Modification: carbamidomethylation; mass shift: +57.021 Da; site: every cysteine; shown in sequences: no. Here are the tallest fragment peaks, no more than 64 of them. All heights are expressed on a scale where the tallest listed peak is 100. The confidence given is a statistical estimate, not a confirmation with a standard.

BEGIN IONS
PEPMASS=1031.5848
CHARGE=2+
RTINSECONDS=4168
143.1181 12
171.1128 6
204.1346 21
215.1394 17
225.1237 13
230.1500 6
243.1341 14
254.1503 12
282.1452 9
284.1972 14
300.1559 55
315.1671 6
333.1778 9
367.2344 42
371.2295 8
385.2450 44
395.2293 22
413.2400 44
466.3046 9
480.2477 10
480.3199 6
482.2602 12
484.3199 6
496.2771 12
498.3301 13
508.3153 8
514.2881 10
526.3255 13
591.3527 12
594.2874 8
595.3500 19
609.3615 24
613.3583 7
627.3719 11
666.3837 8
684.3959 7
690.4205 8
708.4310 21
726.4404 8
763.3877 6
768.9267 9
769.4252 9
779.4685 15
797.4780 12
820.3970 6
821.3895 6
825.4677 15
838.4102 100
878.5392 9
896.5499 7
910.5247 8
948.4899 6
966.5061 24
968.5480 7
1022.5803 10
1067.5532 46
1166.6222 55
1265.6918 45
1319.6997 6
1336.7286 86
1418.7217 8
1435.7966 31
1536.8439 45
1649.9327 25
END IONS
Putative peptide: ELGILTVAVVTKPFNFEGK (confidence 0.99)
Modifications: none
Calculated mass: 2061.1510 Da
Precursor mass error: +1.9 ppm
Matched intensity: 84%
Bond coverage: 15 of 18
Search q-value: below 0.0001
Source protein: Cell division protein FtsZ (ftsZ, A0A6L9JQG4)
Species: Photorhabdus laumondii
Peak labels: 204.13 [y2], 333.18 [y3], 480.25 [y4], 594.29 [y5], 838.41 [y7], 966.51 [y8], 1067.55 [y9], 1166.62 [y10], 1265.69 [y11], 1336.73 [y12], 1435.80 [y13], 1536.84 [y14], 768.93 [y14²⁺], 1649.93 [y15], 825.47 [y15²⁺], 910.52 [y17²⁺], 243.13 [b2], 300.16 [b3], 413.24 [b4], 526.33 [b5], 627.37 [b6], 726.44 [b7], 797.48 [b8], 896.55 [b9], 315.17 [y3-H2O], 820.40 [y7-H2O], 821.39 [y7-NH3], 948.49 [y8-H2O], 1319.70 [y12-NH3], 225.12 [b2-H2O], 282.15 [b3-H2O], 395.23 [b4-H2O], 508.32 [b5-H2O], 609.36 [b6-H2O], 708.43 [b7-H2O], 779.47 [b8-H2O], 878.54 [b9-H2O], 215.14 [a2], 385.25 [a4], 498.33 [a5], 1022.58 [parent-H2O²⁺], 143.12 [LG-CO internal], 171.11 [LG internal], 230.15 [TK internal], 284.20 [LGI internal], 371.23 [TVAV internal], 769.43 [y14²⁺ isotope]

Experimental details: This one is from Photorhabdus laumondii. Digestion was done with trypsin. Instrument of acquisition: Q Exactive.